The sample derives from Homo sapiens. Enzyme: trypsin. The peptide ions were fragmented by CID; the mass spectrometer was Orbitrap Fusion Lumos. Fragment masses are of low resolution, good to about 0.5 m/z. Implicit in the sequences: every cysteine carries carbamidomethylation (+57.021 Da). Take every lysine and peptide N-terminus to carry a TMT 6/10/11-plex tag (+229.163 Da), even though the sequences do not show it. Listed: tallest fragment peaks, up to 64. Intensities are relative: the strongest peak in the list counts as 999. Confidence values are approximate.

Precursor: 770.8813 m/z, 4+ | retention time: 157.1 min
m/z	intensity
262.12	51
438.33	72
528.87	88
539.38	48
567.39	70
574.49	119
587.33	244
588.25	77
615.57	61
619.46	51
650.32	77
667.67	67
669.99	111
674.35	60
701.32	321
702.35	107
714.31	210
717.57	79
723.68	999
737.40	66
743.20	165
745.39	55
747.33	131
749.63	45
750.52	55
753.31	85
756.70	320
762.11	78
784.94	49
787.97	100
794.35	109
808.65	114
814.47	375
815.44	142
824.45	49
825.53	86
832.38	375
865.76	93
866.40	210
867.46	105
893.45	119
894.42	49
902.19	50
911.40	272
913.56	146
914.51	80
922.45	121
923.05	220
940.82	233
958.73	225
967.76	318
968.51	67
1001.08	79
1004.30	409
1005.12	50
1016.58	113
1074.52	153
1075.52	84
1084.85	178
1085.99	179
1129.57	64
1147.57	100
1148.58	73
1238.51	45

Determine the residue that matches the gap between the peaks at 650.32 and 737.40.
gap=87.08; residue=serine (S); residue mass=87.03

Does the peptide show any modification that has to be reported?
No, none to report.

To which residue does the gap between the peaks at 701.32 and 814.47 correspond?
The gap comes to 113.15. The residue that fits is leucine or isoleucine (L/I), residue mass 113.08.

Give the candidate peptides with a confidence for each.
* FDSASSSYYLDMHSLPHVINPVESR (99%)

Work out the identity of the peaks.
y2 262.12
y5 587.33
y6 701.32
y7 814.47
y8 913.56
y10 1147.57
y10^2 574.49
y12^2 674.35
y13^2 743.20
y14^2 808.65
y15^2 866.40
y16^2 922.45
y17^2 1004.30
y17^3 669.99
y18^2 1085.99
y19^3 753.31
b4 650.32
b5 737.40
b6 824.45
b8 1074.52
b15^2 967.76
b17^2 1084.85
b17^3 723.68
b18^3 756.70
b19^3 794.35
b20^3 832.38
b23^3 940.82
b7-H2O 893.45
b15-H2O^2 958.73
b7 or b14^2 911.40
y5 M+1 588.25
y6 M+1 702.35
y7 M+1 815.44
b7-H2O M+1 894.42
y8 M+1 914.51
b8 M+1 1075.52
y10 M+1 1148.58

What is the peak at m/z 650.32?
The annotation at m/z 650.32 is b4, which stands for the first 4 residues (FDSA), charge 1+.